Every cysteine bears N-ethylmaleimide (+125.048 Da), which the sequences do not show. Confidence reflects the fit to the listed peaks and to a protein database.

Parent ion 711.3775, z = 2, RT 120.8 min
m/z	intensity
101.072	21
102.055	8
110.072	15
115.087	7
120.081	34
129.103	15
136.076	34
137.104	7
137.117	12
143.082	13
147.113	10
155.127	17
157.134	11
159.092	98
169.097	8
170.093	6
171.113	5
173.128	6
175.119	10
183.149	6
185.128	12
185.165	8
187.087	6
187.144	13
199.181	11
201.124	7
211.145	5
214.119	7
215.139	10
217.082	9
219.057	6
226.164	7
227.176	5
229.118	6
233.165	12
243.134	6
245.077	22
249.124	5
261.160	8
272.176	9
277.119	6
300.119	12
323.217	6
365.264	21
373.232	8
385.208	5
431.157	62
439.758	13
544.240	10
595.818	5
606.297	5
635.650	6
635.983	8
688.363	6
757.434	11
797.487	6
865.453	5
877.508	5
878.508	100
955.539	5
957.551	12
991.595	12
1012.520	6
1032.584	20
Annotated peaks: y1 +K[Label:13C(6)15N(2)] = 155.127, y3 +PI = 365.264, y8 = 878.508, y8^2 = 439.758, y9 +L = 991.595, b2 +DE = 245.077, b3 +W = 431.157, b4 +L = 544.240, y1-H2O = 137.117, a2 = 217.082, internal-SL-CO = 173.128, internal-LP-CO = 183.149, internal-SL = 201.124, internal-LP = 211.145, internal-SSLP = 385.208, imm. E = 102.055, imm. W = 159.092
Shortlist:
- DEWLPESSLPIK[Label:13C(6)15N(2)]: moderate
Neutral mass: 1420.740 Da

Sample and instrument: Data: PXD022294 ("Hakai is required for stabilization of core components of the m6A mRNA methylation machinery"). Organism of origin: Drosophila melanogaster. Proteolysis was carried out with trypsin. Peptides were fragmented with HCD and the spectra were recorded on Q Exactive Plus.